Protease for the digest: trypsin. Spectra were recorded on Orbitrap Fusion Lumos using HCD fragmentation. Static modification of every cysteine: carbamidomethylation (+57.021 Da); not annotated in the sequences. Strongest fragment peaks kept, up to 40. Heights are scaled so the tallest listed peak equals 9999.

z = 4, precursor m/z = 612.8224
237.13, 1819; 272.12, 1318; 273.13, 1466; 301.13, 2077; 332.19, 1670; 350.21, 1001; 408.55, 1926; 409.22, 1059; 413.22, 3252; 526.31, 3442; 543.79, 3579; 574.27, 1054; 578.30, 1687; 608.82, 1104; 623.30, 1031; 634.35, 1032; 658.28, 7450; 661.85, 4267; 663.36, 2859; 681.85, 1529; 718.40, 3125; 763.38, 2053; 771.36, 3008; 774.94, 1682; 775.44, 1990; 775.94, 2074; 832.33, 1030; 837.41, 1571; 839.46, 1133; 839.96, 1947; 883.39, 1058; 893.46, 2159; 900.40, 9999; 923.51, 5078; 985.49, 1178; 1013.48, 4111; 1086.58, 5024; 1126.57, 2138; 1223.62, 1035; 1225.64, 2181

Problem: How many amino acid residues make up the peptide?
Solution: The peptide is 19 residues long.

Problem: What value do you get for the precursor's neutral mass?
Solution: Taking the proton mass 1.00728 off the m/z and then multiplying by 4 gives 2447.260 Da.

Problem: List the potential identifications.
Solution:
1. ERQEDIELLVHYFLHLHTR: very strong

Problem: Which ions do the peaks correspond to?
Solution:
900.40  b7
658.28  b5
923.51  y7
1086.58  y8
661.85  y10(2+)
1013.48  b8
543.79  y8(2+)
526.31  y4
413.22  y3
718.40  y11(2+)
771.36  b6
663.36  y5
1225.64  b10
893.46  b14(2+)
1126.57  b9
301.13  int(HY)
775.94  y12(2+) 13C2
763.38  b12(2+)
775.44  y12(2+) 13C
839.96  y13(2+) 13C
408.55  y9(3+)
237.13  int(VH)
774.94  y12(2+)
332.19  y5(2+)
681.85  b11(2+)
273.13  int(HY-CO)
985.49  a8
839.46  y13(2+)
1223.62  y9
350.21  int(LVH)

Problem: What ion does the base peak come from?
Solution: m/z 900.40 is b7: the first 7 residues (ERQEDIE), charge 1+.

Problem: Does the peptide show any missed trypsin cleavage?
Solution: The count is 1, after R2.